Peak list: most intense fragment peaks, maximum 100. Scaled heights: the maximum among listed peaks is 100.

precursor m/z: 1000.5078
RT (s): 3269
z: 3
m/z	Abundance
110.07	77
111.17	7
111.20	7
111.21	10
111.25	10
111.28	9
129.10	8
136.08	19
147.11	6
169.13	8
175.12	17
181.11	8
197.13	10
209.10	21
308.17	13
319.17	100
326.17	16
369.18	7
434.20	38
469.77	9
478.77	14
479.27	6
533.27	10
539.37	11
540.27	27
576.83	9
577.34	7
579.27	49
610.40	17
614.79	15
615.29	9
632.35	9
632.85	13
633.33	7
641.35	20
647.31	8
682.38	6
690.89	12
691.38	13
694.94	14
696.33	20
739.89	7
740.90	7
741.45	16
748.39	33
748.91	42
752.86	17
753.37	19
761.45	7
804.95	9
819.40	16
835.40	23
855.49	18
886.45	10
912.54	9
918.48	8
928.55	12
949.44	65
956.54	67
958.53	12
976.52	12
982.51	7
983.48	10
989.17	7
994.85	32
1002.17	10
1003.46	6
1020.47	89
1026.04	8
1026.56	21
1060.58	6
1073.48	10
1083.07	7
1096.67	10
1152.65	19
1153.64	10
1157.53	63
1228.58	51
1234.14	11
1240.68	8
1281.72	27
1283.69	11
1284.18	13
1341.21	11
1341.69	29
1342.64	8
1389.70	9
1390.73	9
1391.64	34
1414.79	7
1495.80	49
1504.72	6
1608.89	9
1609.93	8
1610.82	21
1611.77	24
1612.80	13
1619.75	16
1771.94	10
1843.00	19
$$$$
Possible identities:
1. RLGVIAMNTPVEVDIYAHANSTNVN(deam)GSR 0.99
Molecular formula: C127H207N39O43S | Calculated mass: 2998.4931 Da | Intensity explained: 72% | Bonds covered: 20 of 27 | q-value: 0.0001 | Protein match: Acetyl-CoA hydrolase (ACH1, P32316) | Taxon: Saccharomyces cerevisiae
Matched peaks:
imm(H) 110.07
imm(Y) 136.08
PV-CO internal 169.13
y_1+ 175.12
AH-CO internal 181.11
PV internal 197.13
AH internal 209.10
y_3+ 319.17
PVE internal 326.17
y_4+ 434.20
b_9-H2O++ 469.77
b_9++ 478.77
y_5+ 533.27
b_5+ 539.37
PVEVD internal 540.27
b_11++ 576.83
y_11++ 579.27
b_6+ 610.40
y_12++ 614.79
b_12-H2O++ 632.35
b_12-NH3++ 632.85
b_12++ 641.35
y_6+ 647.31
b_13-NH3++ 682.38
b_13++ 690.89
y_13++ 696.33
b_14-NH3++ 739.89
b_7+ 741.45
b_14++ 748.39
y_14++ 752.86
y_14++ isotope 753.37
b_15++ 804.95
y_8+ 835.40
b_8+ 855.49
a_9+ 928.55
y_9+ 949.44
b_9+ 956.54
p-NH3+++ 994.85
y_10-NH3+ 1003.46
y_10+ 1020.47
b_19++ 1026.04
b_20++ 1083.07
b_11+ 1152.65
y_11+ 1157.53
y_12+ 1228.58
b_23++ 1234.14
b_12+ 1281.72
y_13+ 1391.64
b_14+ 1495.80
y_14+ 1504.72
b_15+ 1608.89
y_15+ 1619.75
b_16+ 1771.94
b_17+ 1843.00

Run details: Sample organism: Saccharomyces cerevisiae. Experimental condition: material: mitochondria; genotype: fmp40 deletion; method: Orbitrap Exploris 480, DDA positive mode. Digestion was done with trypsin. Method used for fragmentation: HCD.